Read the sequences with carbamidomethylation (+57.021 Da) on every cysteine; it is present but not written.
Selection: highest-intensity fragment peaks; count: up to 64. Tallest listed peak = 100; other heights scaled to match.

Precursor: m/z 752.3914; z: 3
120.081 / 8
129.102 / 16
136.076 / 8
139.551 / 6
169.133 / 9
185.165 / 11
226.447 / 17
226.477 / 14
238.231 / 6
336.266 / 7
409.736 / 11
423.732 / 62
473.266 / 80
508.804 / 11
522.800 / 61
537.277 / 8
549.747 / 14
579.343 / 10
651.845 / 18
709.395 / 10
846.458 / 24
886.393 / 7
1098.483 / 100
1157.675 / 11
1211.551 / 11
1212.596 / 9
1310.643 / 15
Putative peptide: AVLRPGDHVVIPDDAYGGTFR
Assignment confidence: 90%
PTMs: none
Molecular formula: C101H155N29O30
Mass error: +1.3 ppm
Neutral mass: 2254.152 Da
Matched peaks:
m/z 537.277: y5
m/z 1098.483: y10
m/z 549.747: y10++
m/z 1310.643: y12
m/z 709.395: b7
m/z 846.458: b8
m/z 423.732: b8++
m/z 473.266: b9++
m/z 522.800: b10++
m/z 1157.675: b11
m/z 579.343: b11++
m/z 120.081: immonium F
m/z 136.076: immonium Y

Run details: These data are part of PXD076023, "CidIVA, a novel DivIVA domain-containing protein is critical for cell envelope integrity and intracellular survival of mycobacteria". Sample details: organism: Mycobacterium smegmatis; material: cell lysate immunoprecipitate; treatment: anti-FLAG pull-down; time: 12 h growth. Digestion enzyme: trypsin. Tandem mass spectra were obtained on orbitrap by means of HCD fragmentation.